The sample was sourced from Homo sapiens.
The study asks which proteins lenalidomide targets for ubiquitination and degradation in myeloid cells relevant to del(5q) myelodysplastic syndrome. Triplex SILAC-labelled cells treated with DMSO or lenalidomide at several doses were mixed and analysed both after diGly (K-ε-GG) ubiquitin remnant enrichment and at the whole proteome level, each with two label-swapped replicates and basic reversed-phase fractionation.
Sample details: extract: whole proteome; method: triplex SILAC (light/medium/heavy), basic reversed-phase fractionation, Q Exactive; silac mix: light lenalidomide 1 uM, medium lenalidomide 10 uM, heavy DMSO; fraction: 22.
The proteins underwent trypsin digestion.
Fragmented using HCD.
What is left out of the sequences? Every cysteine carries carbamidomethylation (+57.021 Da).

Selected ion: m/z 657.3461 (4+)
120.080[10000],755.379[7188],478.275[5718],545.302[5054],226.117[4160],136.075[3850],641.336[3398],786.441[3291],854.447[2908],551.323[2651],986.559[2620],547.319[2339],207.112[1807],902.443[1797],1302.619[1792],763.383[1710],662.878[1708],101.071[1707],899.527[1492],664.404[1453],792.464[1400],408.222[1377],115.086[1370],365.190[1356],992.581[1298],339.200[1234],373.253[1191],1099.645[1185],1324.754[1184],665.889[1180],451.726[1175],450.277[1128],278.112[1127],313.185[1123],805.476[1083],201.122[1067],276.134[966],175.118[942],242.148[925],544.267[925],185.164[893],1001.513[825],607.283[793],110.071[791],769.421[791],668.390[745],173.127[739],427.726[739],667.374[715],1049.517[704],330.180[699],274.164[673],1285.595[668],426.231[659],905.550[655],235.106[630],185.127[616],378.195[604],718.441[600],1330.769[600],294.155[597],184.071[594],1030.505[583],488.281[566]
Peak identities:
ion	m/z
y1 +R	175.118
y3 +VV	373.253
y4 +D	488.281
y5 +G	545.302
y7 +QI	786.441
y8 +L	899.527
y9 +S	986.559
y10 +L	1099.645
y12 +PQ	1324.754
y12++	662.878
b3 +HGV	294.155
b4 +A	365.190
b5 +I	478.275
b6 +Y	641.336
b7 +N	755.379
b7++	378.195
b8 +F	902.443
b8++	451.726
b9 +Q	1030.505
b10++ +G	544.267
b13 +SGA	1302.619
y7-NH3	769.421
y17-NH3++	854.447
b12-H2O++	607.283
b13-NH3	1285.595
a5	450.277
internal LS-CO	173.127
internal AI	185.127
internal LS	201.122
internal PQ	226.117
internal QL	242.148
internal FQ	276.134
internal YN	278.112
internal PQL	339.200
internal PQLS	426.231
internal PQLSLQ	667.374
immonium Q	101.071
immonium H	110.071
immonium F	120.080
immonium Y	136.075
Proposed sequence: HGVAIYNFQGSGAPQLSLQIGDVVR, 0.99
Formula: C117H184N34O35 | From protein: Dedicator of cytokinesis protein 2 (DOCK2, Q92608)